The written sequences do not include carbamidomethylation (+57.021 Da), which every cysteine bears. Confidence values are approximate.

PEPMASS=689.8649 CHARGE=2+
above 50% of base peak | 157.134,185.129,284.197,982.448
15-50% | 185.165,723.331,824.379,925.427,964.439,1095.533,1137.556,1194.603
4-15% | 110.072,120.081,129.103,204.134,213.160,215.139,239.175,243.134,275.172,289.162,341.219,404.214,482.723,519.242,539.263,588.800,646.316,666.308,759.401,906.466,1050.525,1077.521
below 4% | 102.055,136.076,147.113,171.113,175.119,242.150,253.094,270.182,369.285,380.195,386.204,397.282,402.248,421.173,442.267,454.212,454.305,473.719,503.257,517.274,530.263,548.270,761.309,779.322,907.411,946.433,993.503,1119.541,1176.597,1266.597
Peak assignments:
  102.055 immonium E
  120.081 immonium F
  129.103 y1-18
  147.113 y1
  157.134 a2
  171.113 int(IG)
  185.129 b2
  185.165 int(IV-28)
  204.134 y2
  213.160 int(IV)
  270.182 int(VIG)
  275.172 y3
  284.197 b3
  369.285 a4
  386.204 y4-18
  397.282 b4
  404.214 y4
  421.173 int(TGFD)
  454.212 y9-18^2
  454.305 b5
  482.723 y10-18^2
  519.242 y5
  539.263 y11-18^2
  548.270 y11^2
  588.800 y12-18^2
  666.308 y6
  723.331 y7
  824.379 y8
  907.411 y9-18
  925.427 y9
  964.439 y10-18
  982.448 y10
  1077.521 y11-18
  1095.533 y11
  1176.597 y12-18
  1194.603 y12
Peptide matches:
* AIVIGTTGFDEAGK | 0.99
Error: +0.9 ppm
Explained intensity: 81%
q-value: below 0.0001
Order not fixed by the main ion series: A1-I2

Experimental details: The sample is from Photorhabdus laumondii. The study examines how the Hfq-dependent small RNA ArcZ controls specialized metabolite production in entomopathogenic bacteria by base-pairing with the mRNA of the repressor HexA. Label-free proteomics of bacterial cell pellets was used alongside transcriptomics to describe the regulon. Cleaved with trypsin. MS instrument: Q Exactive.